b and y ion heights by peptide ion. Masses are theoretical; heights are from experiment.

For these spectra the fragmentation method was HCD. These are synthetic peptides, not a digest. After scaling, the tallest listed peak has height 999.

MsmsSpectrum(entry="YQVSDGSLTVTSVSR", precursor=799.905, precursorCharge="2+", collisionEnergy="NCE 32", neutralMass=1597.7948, m_z=[175.119, 262.151, 292.129, 361.219, 391.198, 448.251, 478.230, 549.299, 593.257, 648.367, 654.344, 749.415, 862.499, 949.531, 1006.553, 1121.580, 1208.612, 1307.680], height=[70, 60, 999, 20, 110, 60, 20, 140, 10, 80, 10, 190, 100, 70, 260, 160, 500, 440], ion=["y1", "y2", "b2", "y3", "b3", "y4", "b4", "y5", "b5", "y6", "y13²⁺", "y7", "y8", "y9", "y10", "y11", "y12", "y13"])

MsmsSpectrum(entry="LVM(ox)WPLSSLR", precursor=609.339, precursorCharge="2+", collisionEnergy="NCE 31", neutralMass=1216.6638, m_z=[175.119, 213.160, 336.706, 360.195, 375.235, 429.745, 462.267, 503.263, 546.274, 552.797, 575.351, 672.404, 858.483, 1005.519], height=[20, 170, 30, 360, 20, 20, 50, 80, 20, 20, 50, 999, 529, 240], ion=["y1", "b2", "y6²⁺", "b3", "y3", "y7²⁺", "y4", "y8²⁺", "b4", "y9²⁺", "y5", "y6", "y7", "y8"])

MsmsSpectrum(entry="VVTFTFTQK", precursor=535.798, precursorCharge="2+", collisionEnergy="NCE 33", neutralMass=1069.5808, m_z=[147.113, 199.144, 275.171, 300.192, 376.219, 523.287, 624.335, 771.404, 872.451, 971.520], height=[80, 380, 70, 50, 200, 140, 350, 240, 999, 120], ion=["y1", "b2", "y2", "b3", "y3", "y4", "y5", "y6", "y7", "y8"])

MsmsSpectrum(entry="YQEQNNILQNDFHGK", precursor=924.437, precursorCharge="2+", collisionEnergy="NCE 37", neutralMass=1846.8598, m_z=[204.134, 292.129, 341.193, 421.172, 488.262, 603.289, 717.331, 845.390, 958.474, 1071.558, 1185.601, 1299.644], height=[370, 799, 999, 310, 420, 260, 509, 310, 769, 180, 100, 110], ion=["y2", "b2", "y3", "b3", "y4", "y5", "y6", "y7", "y8", "y9", "y10", "y11"])

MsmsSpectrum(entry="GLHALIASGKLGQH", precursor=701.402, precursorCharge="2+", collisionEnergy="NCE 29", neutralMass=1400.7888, m_z=[156.077, 171.113, 284.135, 308.172, 341.157, 379.209, 454.241, 492.293, 547.819, 582.336, 605.377, 616.349, 623.867, 639.357, 672.891, 676.414, 726.389, 763.446, 797.426, 910.510, 948.562, 1023.595, 1061.647, 1094.632, 1246.727], height=[999, 30, 20, 659, 150, 739, 130, 689, 30, 50, 390, 450, 30, 170, 20, 200, 310, 60, 599, 430, 40, 340, 40, 270, 130], ion=["y1", "b2", "y2", "b3", "y3", "b4", "y4", "b5", "y11²⁺", "y5", "b6", "y12²⁺", "b13²⁺", "y6", "y13²⁺", "b7", "y7", "b8", "y8", "y9", "b10", "y10", "b11", "y11", "b13"])

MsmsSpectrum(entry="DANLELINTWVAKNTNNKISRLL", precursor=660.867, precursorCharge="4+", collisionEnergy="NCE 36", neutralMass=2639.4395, m_z=[132.102, 187.071, 201.147, 245.186, 301.114, 365.253, 401.287, 414.198, 422.274, 457.940, 479.296, 488.319, 490.963, 529.819, 543.241, 552.990, 586.672, 586.841, 601.403, 624.687, 650.888, 662.381, 686.407, 700.076, 729.498, 735.941, 743.090, 780.785, 818.799, 828.981, 843.541, 879.505, 936.526, 957.584, 993.068, 1049.610, 1058.632, 1114.131, 1172.675], height=[180, 779, 60, 80, 999, 30, 50, 180, 50, 10, 20, 270, 20, 50, 60, 70, 110, 100, 330, 290, 180, 340, 519, 280, 60, 480, 220, 50, 20, 360, 50, 310, 579, 40, 210, 110, 40, 70, 70], ion=["y1", "b2", "y3²⁺", "y2", "b3", "y6²⁺", "y3", "b4", "y7²⁺", "y12³⁺", "y8²⁺", "y4", "y13³⁺", "y9²⁺", "b5", "y14³⁺", "y15³⁺", "y10²⁺", "y5", "y16³⁺", "y11²⁺", "y17³⁺", "y12²⁺", "y18³⁺", "y6", "y13²⁺", "y19³⁺", "y20³⁺", "y21³⁺", "y14²⁺", "y7", "y15²⁺", "y16²⁺", "y8", "y17²⁺", "y18²⁺", "y9", "y19²⁺", "y10"])

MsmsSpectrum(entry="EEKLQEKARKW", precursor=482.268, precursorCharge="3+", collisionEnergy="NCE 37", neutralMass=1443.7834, m_z=[205.097, 259.092, 280.669, 333.192, 344.716, 409.238, 473.267, 478.756, 489.293, 529.809, 556.807, 560.330, 593.856, 620.854, 658.378, 688.425, 817.468, 945.526, 1058.611], height=[110, 30, 40, 90, 140, 70, 170, 20, 160, 480, 140, 999, 330, 300, 60, 440, 350, 160, 80], ion=["y1", "b2", "y4²⁺", "y2", "y5²⁺", "y6²⁺", "y7²⁺", "b8²⁺", "y3", "y8²⁺", "b9²⁺", "y4", "y9²⁺", "b10²⁺", "y10²⁺", "y5", "y6", "y7", "y8"])